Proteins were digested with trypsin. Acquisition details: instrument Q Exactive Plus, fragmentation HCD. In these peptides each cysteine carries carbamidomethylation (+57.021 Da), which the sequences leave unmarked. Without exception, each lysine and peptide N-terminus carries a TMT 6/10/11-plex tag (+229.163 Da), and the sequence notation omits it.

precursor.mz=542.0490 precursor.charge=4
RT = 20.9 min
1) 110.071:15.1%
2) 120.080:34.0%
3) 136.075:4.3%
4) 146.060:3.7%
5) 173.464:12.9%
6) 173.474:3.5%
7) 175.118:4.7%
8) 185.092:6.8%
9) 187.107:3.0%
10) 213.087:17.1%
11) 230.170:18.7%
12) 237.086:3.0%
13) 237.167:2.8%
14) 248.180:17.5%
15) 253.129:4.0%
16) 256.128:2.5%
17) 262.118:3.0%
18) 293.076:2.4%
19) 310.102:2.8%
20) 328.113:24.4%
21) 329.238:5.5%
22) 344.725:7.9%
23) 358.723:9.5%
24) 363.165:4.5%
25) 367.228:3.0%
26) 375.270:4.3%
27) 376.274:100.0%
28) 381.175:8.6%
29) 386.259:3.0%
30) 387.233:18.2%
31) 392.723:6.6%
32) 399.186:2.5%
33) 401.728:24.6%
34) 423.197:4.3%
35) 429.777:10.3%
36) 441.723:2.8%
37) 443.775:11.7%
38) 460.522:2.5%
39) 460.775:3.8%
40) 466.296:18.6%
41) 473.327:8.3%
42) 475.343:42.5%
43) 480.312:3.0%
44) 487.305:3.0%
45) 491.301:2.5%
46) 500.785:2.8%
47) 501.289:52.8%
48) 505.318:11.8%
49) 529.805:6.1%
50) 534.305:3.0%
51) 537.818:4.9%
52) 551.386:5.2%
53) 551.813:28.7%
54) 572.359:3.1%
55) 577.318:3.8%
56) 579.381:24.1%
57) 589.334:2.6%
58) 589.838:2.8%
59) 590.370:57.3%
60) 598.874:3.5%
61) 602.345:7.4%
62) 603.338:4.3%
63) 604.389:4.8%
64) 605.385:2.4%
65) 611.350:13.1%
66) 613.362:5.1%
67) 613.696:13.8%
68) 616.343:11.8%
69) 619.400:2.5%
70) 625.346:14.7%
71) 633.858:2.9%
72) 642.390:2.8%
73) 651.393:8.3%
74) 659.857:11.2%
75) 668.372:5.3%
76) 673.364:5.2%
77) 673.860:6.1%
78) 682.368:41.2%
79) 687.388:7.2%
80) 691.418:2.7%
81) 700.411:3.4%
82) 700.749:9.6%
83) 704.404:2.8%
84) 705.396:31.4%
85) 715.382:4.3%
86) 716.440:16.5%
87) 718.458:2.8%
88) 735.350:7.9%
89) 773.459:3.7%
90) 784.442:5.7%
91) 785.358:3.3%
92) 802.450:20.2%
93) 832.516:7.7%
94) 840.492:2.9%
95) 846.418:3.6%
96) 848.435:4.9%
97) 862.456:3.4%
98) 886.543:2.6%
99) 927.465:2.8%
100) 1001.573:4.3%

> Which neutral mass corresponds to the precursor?
2164.167 Da, which is the difference m/z − 1.00728 multiplied by 4.

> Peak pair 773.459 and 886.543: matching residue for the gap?
They sit 113.084 apart, and that matches leucine or isoleucine (L/I) (residue mass 113.084).

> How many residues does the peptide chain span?
The peptide is 15 residues long.

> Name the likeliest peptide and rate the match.
VHIHGLDTFNPDDVK, 0.99

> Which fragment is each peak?
110.071 (H immonium), 120.080 (F immonium), 185.092 (internal-PD-CO), 213.087 (internal-PD), 230.170 (cleaved tag), 262.118 (internal-FN), 328.113 (internal-PDD), 329.238 (b1), 358.723 (b4++), 363.165 (internal-TFN), 376.274 (y1), 387.233 (b5++), 392.723 (y5-H2O++), 401.728 (y5++), 423.197 (internal-HGLD), 443.775 (b6++), 466.296 (b2), 475.343 (y2), 501.289 (b7++), 551.386 (a3), 551.813 (b8++), 572.359 (y3-H2O), 579.381 (b3), 590.370 (y3), 616.343 (b9-H2O++), 625.346 (b9++), 673.364 (b10-H2O++), 673.860 (b10-NH3++), 682.368 (b10++), 687.388 (y4-H2O), 705.396 (y4), 716.440 (b4), 773.459 (b5), 784.442 (y5-H2O), 802.450 (y5), 886.543 (b6), 1001.573 (b7)